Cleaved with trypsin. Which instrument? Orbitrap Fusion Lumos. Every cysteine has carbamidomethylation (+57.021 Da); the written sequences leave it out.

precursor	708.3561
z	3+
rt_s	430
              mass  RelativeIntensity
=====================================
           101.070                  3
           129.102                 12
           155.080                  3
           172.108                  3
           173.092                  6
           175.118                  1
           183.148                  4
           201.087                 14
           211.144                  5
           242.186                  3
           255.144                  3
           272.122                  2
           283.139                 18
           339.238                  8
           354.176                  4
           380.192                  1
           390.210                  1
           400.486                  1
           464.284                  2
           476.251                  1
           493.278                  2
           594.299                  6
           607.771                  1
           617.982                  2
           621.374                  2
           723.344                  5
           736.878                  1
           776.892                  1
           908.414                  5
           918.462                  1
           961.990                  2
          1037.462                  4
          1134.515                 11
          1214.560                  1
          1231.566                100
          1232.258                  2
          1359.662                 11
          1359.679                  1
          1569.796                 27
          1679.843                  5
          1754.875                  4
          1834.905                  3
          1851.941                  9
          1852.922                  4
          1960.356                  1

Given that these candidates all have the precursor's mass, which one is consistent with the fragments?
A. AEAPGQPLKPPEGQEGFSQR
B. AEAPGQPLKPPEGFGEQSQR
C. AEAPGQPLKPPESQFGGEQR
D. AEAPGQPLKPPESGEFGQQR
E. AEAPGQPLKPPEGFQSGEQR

A - AEAPGQPLKPPEGQEGFSQR.

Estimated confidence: confident, 99%
Assigned peaks:
y1 175.12
y3 390.21
y5 594.30
y6 723.34
y8 908.41
y9 1037.46
y10 1134.52
y11 1231.57
y12 1359.66
y13++ 736.88
y14 1569.80
y16 1754.88
y17 1851.94
y17+++ 617.98
y18++ 961.99
b2 201.09
b3 272.12
y11-NH3++ 607.77
y14-NH3++ 776.89
y15-H2O 1679.84
y17-NH3 1834.91
a2 173.09
int. PG 155.08
int. PL-CO 183.15
int. PL 211.14
int. LK 242.19
int. PGQ 283.14
int. PLK 339.24
int. APGQ 354.18
int. PGQP 380.19
int. PGQPL 493.28
int. PGQPLK 621.37
imm(Q) 101.07